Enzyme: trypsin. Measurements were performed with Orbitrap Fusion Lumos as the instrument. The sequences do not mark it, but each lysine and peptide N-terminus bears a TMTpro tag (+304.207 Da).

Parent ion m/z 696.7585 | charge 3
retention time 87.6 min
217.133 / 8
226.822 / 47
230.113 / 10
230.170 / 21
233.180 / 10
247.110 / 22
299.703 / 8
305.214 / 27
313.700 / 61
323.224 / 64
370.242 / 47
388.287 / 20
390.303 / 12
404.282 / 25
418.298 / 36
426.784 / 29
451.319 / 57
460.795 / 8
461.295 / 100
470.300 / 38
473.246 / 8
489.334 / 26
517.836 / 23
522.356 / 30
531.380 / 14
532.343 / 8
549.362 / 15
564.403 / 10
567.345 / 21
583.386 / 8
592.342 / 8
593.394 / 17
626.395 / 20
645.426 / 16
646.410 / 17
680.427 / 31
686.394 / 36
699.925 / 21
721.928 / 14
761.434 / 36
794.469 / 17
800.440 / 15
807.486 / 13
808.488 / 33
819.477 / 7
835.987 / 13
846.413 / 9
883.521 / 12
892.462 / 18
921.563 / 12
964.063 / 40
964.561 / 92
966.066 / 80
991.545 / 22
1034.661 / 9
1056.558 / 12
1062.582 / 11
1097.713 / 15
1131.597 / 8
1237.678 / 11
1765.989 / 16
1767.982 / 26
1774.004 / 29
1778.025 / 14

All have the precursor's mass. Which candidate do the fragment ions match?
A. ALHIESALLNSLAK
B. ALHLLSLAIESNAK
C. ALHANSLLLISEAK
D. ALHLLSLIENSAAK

Pick D, ALHLLSLIENSAAK.

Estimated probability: 0.95
Annotated peaks: 451.319 y1 | 522.356 y2 | 593.394 y3 | 680.427 y4 | 794.469 y5 | 489.334 b2 | 626.395 b3 | 313.700 b3++ | 370.242 b4++ | 426.784 b5++ | 470.300 b6++ | 583.386 b8++ | 819.477 b13++ | 461.295 b6-H2O++ | 1034.661 b7-H2O | 517.836 b7-H2O++ | 230.113 internal-SAA | 305.214 intact tag